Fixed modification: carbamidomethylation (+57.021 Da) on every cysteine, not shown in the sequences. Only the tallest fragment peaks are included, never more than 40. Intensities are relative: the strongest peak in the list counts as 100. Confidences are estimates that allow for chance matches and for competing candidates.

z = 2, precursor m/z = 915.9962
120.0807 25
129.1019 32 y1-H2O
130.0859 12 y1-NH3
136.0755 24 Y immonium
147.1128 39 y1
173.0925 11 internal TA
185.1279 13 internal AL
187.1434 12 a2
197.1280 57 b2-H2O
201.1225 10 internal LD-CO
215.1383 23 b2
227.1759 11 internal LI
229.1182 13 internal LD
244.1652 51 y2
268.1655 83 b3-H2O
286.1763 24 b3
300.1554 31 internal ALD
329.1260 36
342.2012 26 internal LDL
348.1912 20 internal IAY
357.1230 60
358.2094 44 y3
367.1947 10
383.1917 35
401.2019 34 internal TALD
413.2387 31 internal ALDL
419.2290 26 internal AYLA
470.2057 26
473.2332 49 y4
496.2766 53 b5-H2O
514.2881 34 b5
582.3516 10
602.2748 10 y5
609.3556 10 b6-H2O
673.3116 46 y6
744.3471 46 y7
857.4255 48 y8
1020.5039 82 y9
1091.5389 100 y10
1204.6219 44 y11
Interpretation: LTALDLIAYLAAEDNPK
Probability correct: 0.98
PTMs: none | Formula: C83H135N19O27 | Precursor mass error: +0.2 ppm | Intensity explained: 85% | Cleavages seen: 14 of 16 | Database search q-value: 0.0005 | Observed mass: 1829.978 Da | Residues the ladder does not order: L1-T2, L4-D5

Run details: The study covers Spodoptera frugiperda and Trichoplusia ni. The sample: strain: Sf21; material: cells; extract: tryptic peptides, high pH reversed-phase prefractionated; method: MaxQuant Andromeda peak list, HCD FTMS. The digesting enzyme was trypsin. The software merged each recognised isotope cluster into one peak at charge 1.